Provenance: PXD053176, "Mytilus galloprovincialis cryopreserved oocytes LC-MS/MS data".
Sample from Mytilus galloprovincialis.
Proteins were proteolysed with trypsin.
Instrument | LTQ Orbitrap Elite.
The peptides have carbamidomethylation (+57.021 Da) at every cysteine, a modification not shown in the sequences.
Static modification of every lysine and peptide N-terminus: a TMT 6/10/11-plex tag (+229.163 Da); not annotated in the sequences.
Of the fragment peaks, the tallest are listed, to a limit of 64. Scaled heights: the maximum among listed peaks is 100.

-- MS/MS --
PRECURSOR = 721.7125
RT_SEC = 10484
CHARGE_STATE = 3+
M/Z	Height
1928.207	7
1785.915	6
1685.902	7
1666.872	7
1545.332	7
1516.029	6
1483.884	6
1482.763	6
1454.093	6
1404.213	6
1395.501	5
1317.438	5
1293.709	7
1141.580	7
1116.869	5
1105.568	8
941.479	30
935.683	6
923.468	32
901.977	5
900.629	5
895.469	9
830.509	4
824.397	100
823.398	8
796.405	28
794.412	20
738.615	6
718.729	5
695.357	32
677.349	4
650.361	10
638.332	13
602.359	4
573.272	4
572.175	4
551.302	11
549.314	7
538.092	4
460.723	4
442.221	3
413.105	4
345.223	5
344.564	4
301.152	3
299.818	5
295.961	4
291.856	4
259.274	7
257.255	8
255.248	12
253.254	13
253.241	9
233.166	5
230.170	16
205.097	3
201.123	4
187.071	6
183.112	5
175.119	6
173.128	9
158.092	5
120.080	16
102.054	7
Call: SSFSGEVVTVFGSTGFLGR (99%)
PTMs: only the fixed ones
Molecular formula: C95[13C]4H152N23[15N]O30
Calculated mass: 2162.1211 Da
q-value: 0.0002
Observed mass: 2162.116 Da
What each peak is:
y1 175.119
y3 345.223
y5 549.314
y6 650.361
y8 794.412
y9 941.479
b3 551.302
b4 638.332
b5 695.357
b6 824.397
b7 923.468
y1-17 158.092
b5-18 677.349
b9-18 1105.568
a6 796.405
a7 895.469
internal VT-28 173.128
internal VT-18 183.112
internal GE 187.071
internal VT 201.123
internal FG 205.097
immonium E 102.054
immonium F 120.080
whole tag 230.170